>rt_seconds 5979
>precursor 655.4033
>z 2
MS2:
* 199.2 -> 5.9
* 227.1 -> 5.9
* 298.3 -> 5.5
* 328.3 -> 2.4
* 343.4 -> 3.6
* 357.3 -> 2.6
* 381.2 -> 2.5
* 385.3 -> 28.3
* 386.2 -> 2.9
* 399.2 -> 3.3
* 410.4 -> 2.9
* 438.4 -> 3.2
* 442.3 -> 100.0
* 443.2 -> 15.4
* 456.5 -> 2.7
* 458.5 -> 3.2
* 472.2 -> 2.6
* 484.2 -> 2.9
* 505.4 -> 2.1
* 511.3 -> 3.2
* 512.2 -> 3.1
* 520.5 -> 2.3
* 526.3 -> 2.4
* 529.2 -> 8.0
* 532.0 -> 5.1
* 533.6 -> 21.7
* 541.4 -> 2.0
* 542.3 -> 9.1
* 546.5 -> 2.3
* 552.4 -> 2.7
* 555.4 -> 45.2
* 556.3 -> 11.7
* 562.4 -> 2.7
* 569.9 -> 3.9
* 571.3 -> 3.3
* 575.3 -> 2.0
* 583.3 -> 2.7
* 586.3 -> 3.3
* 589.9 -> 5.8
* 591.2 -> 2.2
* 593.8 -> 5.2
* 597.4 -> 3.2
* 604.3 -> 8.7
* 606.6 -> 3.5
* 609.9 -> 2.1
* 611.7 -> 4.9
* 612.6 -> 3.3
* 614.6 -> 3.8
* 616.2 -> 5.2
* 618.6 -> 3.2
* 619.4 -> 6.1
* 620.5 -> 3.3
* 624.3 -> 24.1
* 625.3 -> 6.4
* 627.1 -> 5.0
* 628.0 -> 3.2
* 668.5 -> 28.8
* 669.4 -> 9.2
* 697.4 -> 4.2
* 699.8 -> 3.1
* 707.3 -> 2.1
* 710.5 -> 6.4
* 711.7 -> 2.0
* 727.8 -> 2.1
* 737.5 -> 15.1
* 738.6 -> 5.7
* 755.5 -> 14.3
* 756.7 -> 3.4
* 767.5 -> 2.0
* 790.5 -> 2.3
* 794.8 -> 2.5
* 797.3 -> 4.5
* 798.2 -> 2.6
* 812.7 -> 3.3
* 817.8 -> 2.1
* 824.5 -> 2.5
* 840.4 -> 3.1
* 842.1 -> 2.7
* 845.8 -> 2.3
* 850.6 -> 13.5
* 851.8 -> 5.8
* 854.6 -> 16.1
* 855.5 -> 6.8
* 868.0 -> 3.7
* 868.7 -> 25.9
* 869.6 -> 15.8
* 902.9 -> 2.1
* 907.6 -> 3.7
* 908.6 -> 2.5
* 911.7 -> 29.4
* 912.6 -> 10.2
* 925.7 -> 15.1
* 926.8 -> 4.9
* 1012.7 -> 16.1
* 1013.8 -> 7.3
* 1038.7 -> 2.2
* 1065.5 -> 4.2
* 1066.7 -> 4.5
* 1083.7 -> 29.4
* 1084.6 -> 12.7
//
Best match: LIATGWLLGPLR - almost certain, 99%
Calculated monoisotopic mass: 1308.7918 Da
Precursor error: +0.2 ppm
Share of listed intensity explained: 67%
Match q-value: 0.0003
Precursor neutral mass: 1308.792 Da
Order not fixed by the main ion series: P10-R12
Fragment annotation:
m/z 442.3: y4
m/z 555.4: y5
m/z 911.7: y8
m/z 1083.7: y10
m/z 668.5: y6
m/z 385.3: y3
m/z 868.7: b8
m/z 533.6: y10-H2O++
m/z 1012.7: y9
m/z 854.6: y7
m/z 869.6: b8 isotope
m/z 443.2: y4 isotope
m/z 925.7: b9
m/z 737.5: b7-H2O
m/z 755.5: b7
m/z 850.6: b8-H2O
m/z 1084.6: y10 isotope
m/z 556.3: y5 isotope
m/z 912.6: y8 isotope
m/z 669.4: y6 isotope
m/z 542.3: y10++
m/z 1013.8: y9 isotope
m/z 855.5: y7 isotope
m/z 738.6: b7-H2O isotope
m/z 298.3: b3
m/z 926.8: b9 isotope
m/z 1066.7: y10-NH3
m/z 907.6: b9-H2O
m/z 756.7: b7 isotope
m/z 438.4: b5-H2O
m/z 386.2: y3 isotope
m/z 908.6: b9-H2O isotope

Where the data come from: Species listed for the study: Triticum aestivum and [Pennisetum] glaucum subsp. monodii. The enzyme used for digestion was trypsin. Run on LTQ Orbitrap Elite, fragmented with CID. Low-resolution MS/MS; allow 0.5 m/z on fragment masses.